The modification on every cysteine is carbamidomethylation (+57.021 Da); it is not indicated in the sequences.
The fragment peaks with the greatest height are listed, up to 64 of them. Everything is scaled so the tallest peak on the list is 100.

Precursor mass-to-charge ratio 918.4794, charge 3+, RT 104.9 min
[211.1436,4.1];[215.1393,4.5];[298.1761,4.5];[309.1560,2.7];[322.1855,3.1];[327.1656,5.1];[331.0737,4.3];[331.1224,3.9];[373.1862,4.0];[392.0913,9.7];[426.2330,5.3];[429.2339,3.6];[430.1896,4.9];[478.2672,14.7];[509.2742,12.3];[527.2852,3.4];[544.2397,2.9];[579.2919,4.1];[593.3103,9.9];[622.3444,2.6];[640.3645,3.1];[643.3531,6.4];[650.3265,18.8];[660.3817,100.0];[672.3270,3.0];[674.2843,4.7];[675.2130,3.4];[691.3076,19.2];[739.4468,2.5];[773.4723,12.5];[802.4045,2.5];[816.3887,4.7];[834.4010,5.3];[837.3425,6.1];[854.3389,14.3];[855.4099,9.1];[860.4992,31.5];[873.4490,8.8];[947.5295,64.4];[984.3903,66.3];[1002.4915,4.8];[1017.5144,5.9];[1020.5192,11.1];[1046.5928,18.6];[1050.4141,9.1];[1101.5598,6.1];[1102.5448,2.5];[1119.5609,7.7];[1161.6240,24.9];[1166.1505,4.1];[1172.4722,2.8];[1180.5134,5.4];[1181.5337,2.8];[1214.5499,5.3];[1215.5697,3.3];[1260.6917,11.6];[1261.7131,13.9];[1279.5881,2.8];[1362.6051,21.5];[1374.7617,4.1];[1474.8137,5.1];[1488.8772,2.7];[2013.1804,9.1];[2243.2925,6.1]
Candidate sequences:
1. ASGDVNFYPTQVTLVDVSSIPFQLR	near certain, 99%
Mods: none; Molecular formula: C125H193N31O39; Theoretical neutral mass: 2752.4072 Da; Precursor error: +3.3 ppm; Cleavages seen: 13 of 24; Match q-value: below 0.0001; From protein: 5',5'''-P-1,P-4-tetraphosphate phosphorylase 2 (SMACR_12879, A0A8S8ZGK1); Residues: 31-55; Taxon: Sordaria macrospora; Precursor neutral mass: 2752.416 Da
Peak identities: 660.3817 is y(5), 947.5295 is y(8), 860.4992 is y(7), 1161.6240 is y(10), 691.3076 is b(7), 1046.5928 is y(9), 773.4723 is y(6), 1260.6917 is y(11), 643.3531 is y(5)-NH3, 837.3425 is b(8)-NH3, 1180.5134 is b(11), 426.2330 is internal-PTQV, 327.1656 is internal-PTQ, 1474.8137 is y(13), 430.1896 is b(5), 674.2843 is b(7)-NH3, 215.1393 is internal-TL, 298.1761 is internal-SIP, 211.1436 is internal-IP, 373.1862 is internal-PFQ, 331.1224 is b(4), 429.2339 is internal-TLVD, 527.2852 is internal-PTQVT, 640.3645 is internal-PTQVTL, 322.1855 is y(5)-NH3++, 544.2397 is b(6), 1279.5881 is b(12), 309.1560 is internal-PTQ-H2O, 622.3444 is y(11)-NH3++

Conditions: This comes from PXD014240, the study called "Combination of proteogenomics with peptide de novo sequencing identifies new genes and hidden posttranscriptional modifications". The sample was prepared from Sordaria macrospora. Sample conditions: strain: R19027 (wild type); genotype: wild type; genome: PRJNA391581; material: mycelium; time: 7 days; medium: BMM liquid medium; method: trypsin digestion, pH 8. Proteolysis was carried out with trypsin.